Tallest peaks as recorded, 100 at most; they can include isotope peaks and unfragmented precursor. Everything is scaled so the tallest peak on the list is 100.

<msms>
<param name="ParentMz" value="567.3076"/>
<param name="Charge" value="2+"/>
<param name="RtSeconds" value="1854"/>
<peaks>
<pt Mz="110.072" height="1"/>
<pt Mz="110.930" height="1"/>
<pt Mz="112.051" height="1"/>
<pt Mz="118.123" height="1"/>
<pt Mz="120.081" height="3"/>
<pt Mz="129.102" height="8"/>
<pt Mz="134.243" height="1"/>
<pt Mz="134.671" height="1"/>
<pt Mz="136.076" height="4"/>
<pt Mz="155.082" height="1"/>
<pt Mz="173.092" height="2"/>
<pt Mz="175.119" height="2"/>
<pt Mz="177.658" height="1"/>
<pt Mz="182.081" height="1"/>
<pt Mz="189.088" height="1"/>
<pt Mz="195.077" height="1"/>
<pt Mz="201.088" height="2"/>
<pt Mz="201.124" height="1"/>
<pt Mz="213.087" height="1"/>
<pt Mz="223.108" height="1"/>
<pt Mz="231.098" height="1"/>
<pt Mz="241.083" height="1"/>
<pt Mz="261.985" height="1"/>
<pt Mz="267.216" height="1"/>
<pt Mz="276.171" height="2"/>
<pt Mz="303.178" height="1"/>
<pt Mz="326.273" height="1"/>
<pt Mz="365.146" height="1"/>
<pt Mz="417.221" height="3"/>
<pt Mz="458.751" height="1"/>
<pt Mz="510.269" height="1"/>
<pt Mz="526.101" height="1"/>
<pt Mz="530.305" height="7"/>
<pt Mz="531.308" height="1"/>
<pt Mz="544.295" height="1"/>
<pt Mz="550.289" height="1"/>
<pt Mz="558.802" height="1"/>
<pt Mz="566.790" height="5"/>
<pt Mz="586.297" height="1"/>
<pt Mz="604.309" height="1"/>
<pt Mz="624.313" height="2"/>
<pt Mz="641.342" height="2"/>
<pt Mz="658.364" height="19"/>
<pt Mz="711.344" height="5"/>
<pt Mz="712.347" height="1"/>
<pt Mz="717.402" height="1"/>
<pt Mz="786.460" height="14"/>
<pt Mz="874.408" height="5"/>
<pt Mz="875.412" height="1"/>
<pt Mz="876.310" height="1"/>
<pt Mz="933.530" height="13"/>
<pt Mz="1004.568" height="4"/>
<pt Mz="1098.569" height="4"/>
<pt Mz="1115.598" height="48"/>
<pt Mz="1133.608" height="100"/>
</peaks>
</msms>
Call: EAFKQLNQR
Conf.: high
Chemical formula: C49H80N16O15; Theoretical neutral mass: 1132.5989 Da; Precursor mass error: +1.5 ppm; Protein match: Epidermal growth factor receptor kinase substrate 8-like protein 2 (EPS8L2, Q9H6S3); Location: 278-286; Order not shown by the fragments: none
Ion assignments: 120.081 Imm-F | 173.092 a2 | 175.119 y1 | 201.088 b2 | 303.178 y2 | 417.221 y3 | 458.751 y7-NH3²⁺ | 530.305 y4 | 531.308 y4 13C | 586.297 b5-H2O | 604.309 b5 | 641.342 y5-NH3 | 658.364 y5 | 786.460 y6 | 933.530 y7 | 1004.568 y8 | 1133.608 parent
Likely also present: EEYSNTRAY [z=2] - 182.081 y1 | 510.269 y4 | 624.313 y5 | 711.344 y6 | 874.408 y7

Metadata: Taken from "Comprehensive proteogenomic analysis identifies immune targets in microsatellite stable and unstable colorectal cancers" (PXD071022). The sample analysed here came from Homo sapiens. The sample: material: primary tumor tissue (colon); clinical group: colorectal adenocarcinoma; extract: HLA class I peptides (W6/32 immunoprecipitation). Keep in mind that nobody digested this sample with a protease before measuring it. Instrument | Orbitrap Ascend.